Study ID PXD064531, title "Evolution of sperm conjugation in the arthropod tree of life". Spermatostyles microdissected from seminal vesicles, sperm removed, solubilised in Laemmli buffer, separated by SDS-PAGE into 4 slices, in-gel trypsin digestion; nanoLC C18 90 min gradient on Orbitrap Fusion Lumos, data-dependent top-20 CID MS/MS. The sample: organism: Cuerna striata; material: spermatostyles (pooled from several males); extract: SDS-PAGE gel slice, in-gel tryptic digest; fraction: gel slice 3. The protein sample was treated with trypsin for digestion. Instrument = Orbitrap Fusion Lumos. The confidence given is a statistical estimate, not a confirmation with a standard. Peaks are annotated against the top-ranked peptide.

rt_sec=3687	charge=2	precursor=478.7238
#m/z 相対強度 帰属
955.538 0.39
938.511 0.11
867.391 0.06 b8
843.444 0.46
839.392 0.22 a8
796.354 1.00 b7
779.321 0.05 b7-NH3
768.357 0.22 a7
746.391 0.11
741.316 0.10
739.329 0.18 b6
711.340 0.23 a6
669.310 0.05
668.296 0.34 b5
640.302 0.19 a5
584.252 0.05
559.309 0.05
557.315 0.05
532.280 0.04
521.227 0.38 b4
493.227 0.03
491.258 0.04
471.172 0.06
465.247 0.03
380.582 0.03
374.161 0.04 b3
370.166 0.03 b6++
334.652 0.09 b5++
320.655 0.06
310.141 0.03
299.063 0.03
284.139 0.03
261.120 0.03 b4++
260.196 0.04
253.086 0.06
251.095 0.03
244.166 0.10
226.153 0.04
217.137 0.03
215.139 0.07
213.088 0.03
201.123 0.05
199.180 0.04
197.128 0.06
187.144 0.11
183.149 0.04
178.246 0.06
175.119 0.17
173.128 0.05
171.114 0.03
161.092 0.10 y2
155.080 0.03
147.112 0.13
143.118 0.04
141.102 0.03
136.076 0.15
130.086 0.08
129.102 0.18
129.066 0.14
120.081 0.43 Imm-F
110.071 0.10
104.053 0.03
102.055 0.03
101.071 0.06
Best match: RGC(cam)FFAGAA
Match confidence: 99%
Modified residues: carbamidomethylation on C3
Calculated monoisotopic mass: 955.4334 Da
Precursor mass error: -0.4 ppm
Intensity explained: 49%
Bond coverage: 6 of 8
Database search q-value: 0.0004
Observed mass: 955.433 Da